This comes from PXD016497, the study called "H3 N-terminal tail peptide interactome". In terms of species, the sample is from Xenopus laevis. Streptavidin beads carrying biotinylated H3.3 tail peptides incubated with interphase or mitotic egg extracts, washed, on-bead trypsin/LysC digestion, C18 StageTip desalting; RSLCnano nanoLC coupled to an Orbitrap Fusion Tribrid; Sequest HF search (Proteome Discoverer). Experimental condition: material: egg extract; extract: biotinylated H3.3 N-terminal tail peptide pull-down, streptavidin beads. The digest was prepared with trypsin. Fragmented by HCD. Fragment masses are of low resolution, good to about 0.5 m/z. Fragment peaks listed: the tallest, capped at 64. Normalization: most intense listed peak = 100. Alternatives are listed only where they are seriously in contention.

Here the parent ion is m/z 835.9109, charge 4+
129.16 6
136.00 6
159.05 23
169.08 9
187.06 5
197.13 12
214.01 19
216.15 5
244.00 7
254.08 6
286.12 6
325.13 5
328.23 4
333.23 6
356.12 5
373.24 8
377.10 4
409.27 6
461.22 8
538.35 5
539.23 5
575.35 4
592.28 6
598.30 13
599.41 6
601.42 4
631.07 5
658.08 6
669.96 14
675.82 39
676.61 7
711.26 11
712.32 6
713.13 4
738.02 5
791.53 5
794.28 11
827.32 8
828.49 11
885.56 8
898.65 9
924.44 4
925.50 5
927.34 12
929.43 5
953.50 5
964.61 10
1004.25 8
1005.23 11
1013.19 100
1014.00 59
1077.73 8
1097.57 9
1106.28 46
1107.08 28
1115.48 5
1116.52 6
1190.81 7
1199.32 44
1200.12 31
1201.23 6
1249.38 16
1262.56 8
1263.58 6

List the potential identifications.
1. VNYNTGPVVWGEPGTNGQHAFYQLIHQGTR 0.99

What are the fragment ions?
imm Y 136.00; imm W 159.05; b2-17 197.13; b2 214.01; y3 333.23; y6(2+) 356.12; b3 377.10; y4 461.22; b5 592.28; y5 598.30; y5 isotope 599.41; y18(3+) 675.82; y6 711.26; y6 isotope 712.32; b8-18 827.32; y14(2+) or b8-17 828.49; y15(2+) 885.56; y17(2+) 964.61; b19(2+) or y18-18(2+) 1004.25; y18(2+) 1013.19; y19(2+) 1077.73; y9-18 or y20-17(2+) 1097.57; y20(2+) 1106.28; y9 1115.48; y21(2+) 1199.32; y10 1262.56; y10 isotope 1263.58